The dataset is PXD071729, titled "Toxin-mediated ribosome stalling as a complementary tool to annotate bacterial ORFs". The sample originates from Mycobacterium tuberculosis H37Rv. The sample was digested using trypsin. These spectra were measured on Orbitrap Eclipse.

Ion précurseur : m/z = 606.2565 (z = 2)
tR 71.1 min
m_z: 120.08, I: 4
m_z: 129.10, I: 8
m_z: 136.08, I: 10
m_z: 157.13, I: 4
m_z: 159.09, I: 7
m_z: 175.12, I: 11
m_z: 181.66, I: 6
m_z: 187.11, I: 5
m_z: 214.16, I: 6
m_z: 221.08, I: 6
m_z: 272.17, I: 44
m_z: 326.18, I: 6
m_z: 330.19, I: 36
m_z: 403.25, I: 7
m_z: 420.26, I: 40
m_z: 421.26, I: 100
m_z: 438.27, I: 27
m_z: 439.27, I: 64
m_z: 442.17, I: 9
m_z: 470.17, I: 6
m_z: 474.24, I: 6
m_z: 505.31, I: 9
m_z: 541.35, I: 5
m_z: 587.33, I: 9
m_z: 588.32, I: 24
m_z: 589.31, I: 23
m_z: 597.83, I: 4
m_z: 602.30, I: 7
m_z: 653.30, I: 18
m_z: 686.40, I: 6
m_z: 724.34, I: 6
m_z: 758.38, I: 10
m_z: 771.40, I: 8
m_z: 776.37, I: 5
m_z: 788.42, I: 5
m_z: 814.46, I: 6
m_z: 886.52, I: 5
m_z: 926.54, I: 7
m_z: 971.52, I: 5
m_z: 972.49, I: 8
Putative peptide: EGDWAPFDM(+15.99)K (prob. 0.60)
Observed mass: 1210.498 Da
Ion assignments: {"653.30": "y5", "724.34": "y6", "129.10": "y1-18", "470.17": "b4-18", "120.08": "imm F", "159.09": "imm W"}